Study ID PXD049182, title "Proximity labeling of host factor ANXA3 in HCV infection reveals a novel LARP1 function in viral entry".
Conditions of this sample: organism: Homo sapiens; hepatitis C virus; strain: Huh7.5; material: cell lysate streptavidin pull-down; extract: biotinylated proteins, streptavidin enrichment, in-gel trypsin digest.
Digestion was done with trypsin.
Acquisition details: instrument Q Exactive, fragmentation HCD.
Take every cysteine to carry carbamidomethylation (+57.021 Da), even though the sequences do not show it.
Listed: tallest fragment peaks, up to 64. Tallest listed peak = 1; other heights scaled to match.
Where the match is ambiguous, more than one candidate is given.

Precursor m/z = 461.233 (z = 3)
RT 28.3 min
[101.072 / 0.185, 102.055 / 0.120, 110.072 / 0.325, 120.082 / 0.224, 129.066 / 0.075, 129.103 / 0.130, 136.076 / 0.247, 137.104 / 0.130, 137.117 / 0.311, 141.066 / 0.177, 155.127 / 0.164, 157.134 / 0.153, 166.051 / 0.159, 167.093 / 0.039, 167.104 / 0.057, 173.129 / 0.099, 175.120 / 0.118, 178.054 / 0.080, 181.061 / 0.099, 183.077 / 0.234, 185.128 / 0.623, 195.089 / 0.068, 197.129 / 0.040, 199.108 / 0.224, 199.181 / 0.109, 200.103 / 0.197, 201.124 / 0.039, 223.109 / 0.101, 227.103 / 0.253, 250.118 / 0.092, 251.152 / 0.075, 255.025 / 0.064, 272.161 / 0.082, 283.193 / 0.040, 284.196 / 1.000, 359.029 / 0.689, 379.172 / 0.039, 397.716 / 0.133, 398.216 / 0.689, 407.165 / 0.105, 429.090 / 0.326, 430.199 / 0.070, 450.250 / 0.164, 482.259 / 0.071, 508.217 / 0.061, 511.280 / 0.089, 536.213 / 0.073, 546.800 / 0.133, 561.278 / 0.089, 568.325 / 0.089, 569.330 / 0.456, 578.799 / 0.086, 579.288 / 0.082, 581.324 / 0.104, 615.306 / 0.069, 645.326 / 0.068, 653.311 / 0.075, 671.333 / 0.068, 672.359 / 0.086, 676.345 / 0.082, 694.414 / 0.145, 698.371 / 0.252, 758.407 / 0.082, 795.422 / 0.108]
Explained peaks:
imm(Q) 101.07
imm(E) 102.06
imm(H) 110.07
b2-NH3 183.08
y1 185.13
b2 200.10
y2 284.20
b4 430.20
y4-CH4SO 482.26
y5-CH4SO 581.32
y5 645.33
y6-CH4SO 694.41
y6 758.41
Suggested sequence: AQETGHLVM(ox)DVR(+10) - 0.99
Modifications: oxidation on M9 and a heavy SILAC label on R12; Bonds covered: 6 of 11; From protein: LIM domain only protein 7 (LMO7, Q8WWI1); Location: 1111-1122